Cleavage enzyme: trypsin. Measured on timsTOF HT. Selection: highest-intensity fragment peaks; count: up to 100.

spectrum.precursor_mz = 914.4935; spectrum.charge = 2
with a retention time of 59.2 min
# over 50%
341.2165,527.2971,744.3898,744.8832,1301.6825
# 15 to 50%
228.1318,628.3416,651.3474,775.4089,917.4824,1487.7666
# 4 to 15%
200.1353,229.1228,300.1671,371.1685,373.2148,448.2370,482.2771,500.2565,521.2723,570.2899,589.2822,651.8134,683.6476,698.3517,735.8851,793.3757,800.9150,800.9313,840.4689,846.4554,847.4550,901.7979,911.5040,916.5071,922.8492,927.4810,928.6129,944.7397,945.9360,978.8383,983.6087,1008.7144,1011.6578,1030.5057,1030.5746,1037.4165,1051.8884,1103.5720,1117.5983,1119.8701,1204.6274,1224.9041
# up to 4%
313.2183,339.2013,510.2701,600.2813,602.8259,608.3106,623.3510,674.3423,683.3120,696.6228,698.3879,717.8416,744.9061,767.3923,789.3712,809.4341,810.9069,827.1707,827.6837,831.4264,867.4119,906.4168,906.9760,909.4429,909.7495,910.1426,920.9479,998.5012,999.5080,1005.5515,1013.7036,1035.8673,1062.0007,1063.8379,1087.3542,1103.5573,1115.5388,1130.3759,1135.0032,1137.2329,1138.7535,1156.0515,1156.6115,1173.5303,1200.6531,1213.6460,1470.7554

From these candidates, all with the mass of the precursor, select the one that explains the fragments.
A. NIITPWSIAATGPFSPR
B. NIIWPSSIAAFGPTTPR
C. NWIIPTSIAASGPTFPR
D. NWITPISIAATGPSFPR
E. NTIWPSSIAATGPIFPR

Selected: B, NIIWPSSIAAFGPTTPR. Totals of matched b and y ions: 6 for A, 19 for B, 6 for C, 1 for D and 0 for E.

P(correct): 0.99
Peak identities: 228.13 (b2), 313.22 (a3), 341.22 (b3), 371.17 (internal WPS), 373.21 (y3), 510.27 (b4-NH3), 527.30 (b4), 602.83 (y12²⁺), 628.34 (y6), 651.35 (y13²⁺), 735.89 (y14-NH3²⁺), 744.39 (y14²⁺), 775.41 (y7), 800.93 (y15²⁺), 846.46 (y8), 847.46 (y8+i), 911.50 (b8), 917.48 (y9), 1030.57 (y10), 1117.60 (y11), 1200.65 (b11), 1204.63 (y12), 1301.68 (y13), 1470.76 (y14-NH3), 1487.77 (y14)